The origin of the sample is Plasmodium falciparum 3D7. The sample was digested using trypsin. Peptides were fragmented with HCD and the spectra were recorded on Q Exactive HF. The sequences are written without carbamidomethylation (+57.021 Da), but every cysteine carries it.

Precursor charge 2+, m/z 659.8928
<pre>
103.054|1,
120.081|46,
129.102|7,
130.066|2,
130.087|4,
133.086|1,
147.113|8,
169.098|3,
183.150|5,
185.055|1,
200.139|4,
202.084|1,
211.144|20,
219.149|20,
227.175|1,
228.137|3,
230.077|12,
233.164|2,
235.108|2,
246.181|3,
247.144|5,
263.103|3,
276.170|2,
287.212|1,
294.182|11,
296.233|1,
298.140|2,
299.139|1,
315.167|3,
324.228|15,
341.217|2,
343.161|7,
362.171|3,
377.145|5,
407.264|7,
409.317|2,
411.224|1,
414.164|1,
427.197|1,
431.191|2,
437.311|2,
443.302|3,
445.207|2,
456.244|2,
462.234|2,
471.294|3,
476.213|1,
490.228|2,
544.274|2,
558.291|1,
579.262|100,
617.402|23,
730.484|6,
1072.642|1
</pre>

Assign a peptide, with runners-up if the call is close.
{"VFDNIIPLIFK": "99%"}

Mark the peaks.
147.113  y1+
294.182  y2+
407.264  y3+
617.402  y5+
730.484  y6+
1072.642  y9+
247.144  b2+
362.171  b3+
476.213  b4+
129.102  y1-H2O+
130.087  y1-NH3+
276.170  y2-H2O+
219.149  a2+
324.228  internal-IIP
341.217  internal-NII
343.161  internal-DNI
377.145  internal-FDN
437.311  internal-IIPL
456.244  internal-DNII
471.294  internal-PLIF
490.228  internal-FDNI
120.081  imm. F